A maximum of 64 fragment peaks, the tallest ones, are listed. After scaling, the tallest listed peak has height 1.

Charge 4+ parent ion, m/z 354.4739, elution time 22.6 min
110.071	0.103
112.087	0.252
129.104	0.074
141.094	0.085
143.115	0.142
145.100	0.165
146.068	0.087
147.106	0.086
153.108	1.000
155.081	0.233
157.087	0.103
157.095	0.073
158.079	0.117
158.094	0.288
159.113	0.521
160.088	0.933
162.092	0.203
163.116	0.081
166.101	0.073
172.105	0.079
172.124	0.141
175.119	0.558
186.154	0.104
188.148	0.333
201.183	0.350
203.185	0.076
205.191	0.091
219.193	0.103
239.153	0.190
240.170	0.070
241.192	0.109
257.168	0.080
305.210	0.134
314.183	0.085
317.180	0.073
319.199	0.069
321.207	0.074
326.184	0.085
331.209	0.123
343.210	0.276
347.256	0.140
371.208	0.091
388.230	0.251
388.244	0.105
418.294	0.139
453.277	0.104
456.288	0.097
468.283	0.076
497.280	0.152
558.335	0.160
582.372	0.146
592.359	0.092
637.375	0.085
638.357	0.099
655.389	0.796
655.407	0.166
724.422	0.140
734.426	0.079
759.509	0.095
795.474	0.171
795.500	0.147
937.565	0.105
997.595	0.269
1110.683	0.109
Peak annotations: Imm-R-NH3 112.087, y1-NH3 158.094, y1 175.119, tag ion 305.210, y3-NH3 314.183, y3 331.209, internal-SVR 343.210, y4-NH3 371.208, y4 388.230, b1 418.294, y6 558.335, y7-NH3 638.357, y7 655.389, y10 997.595
Proposed peptides:
1) [+304.2054]-LSVRPGIGGVR (firm)
Calculated mass: 1413.8723 Da; Species: Mus musculus

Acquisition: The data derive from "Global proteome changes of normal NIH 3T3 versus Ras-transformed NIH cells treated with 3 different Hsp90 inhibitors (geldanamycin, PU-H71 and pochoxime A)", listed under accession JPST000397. Species sampled: Mus musculus. Recorded for this sample: material: cultured fibroblast cells; time: 24 h treatment; medium: DMEM with 10% fetal bovine serum; mixed in run: normal NIH-3T3 and Ras-transformed NIH-3T3 cells treated with vehicle (DMSO), geldanamycin, PU-H71 or pochoxime A. Digestion was done with trypsin. Mass spectrometer used: TripleTOF 5600.